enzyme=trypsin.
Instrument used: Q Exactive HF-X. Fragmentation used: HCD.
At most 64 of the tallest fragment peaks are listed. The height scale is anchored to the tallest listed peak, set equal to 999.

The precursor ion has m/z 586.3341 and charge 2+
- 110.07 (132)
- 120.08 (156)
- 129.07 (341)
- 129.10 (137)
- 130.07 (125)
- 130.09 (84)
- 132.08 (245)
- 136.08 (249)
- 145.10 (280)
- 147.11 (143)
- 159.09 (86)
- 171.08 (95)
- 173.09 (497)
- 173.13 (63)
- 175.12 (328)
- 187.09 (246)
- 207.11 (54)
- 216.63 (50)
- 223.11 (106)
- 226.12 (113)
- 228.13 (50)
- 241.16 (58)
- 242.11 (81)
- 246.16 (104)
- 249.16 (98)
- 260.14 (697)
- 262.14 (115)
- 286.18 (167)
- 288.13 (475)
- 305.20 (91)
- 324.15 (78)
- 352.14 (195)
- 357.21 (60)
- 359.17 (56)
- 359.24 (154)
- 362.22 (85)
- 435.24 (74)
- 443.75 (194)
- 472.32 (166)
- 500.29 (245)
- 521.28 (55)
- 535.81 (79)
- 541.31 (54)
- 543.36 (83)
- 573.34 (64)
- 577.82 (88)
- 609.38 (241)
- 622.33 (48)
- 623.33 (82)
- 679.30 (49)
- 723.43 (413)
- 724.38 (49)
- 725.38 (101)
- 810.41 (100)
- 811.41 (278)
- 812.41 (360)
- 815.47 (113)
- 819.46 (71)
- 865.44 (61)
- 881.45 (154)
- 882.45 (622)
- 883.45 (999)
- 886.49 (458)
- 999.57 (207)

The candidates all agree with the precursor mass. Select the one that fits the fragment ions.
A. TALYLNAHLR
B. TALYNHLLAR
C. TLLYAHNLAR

Answer: B
Match counts for b and y ions: 10 for A, 15 for B and 4 for C.

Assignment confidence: very high
Peak labels:
173.09: b2
886.49: y7
723.43: y6
175.12: y1
145.10: a2
136.08: imm Y
500.29: y8(2+)
609.38: y5
999.57: y8
443.75: y7(2+)
286.18: b3
472.32: y4
359.24: y3
110.07: imm H
246.16: y2
305.20: y5(2+)
577.82: precursor-NH3(2+)
362.22: y6(2+)
535.81: y9(2+)
435.24: y7-NH3(2+)
Likely co-fragmented peptide: TWASTTAFQR (2+), giving b2 288.13, b3 359.17, y4 521.28, y5 622.33, y7 810.41, y8 881.45